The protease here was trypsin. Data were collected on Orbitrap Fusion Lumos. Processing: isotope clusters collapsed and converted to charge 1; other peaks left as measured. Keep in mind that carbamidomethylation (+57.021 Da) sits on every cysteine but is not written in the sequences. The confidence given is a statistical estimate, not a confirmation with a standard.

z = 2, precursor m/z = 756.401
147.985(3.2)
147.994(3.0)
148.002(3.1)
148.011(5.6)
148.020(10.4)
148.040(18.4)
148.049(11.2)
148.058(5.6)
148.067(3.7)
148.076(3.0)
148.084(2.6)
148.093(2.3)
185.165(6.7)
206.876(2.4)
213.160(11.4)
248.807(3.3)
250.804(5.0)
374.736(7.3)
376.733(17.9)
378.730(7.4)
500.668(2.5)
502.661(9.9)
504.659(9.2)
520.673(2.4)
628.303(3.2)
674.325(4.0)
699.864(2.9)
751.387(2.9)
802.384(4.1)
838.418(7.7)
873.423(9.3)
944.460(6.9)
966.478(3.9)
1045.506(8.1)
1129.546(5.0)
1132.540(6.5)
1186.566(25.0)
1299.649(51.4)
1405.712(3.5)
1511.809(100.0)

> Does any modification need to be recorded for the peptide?
Yes, the peptide has a heavy SILAC label on K14.

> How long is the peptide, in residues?
Residue count: 14.

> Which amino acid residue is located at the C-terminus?
The residue is lysine (K).

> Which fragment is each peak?
751.39 -> y7+, 838.42 -> y8+ +S, 966.48 -> y9+ +Q, 1129.55 -> y10+ +Y, 1186.57 -> y11+ +G, 1299.65 -> y12+ +I, 699.86 -> y13++ +V, 213.16 -> b2+ +IV, 185.17 -> a2+, 1511.81 -> parent+

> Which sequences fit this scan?
IVIGYQSHADTATK[Label:13C(6)15N(2)]
Estimated probability: 0.99

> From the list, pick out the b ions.
b2.

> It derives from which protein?
Eukaryotic translation initiation factor 4E (EIF4E, P06730), residues 193 to 206.

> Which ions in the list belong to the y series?
y7, y8, y9, y10, y11, y12 and y13.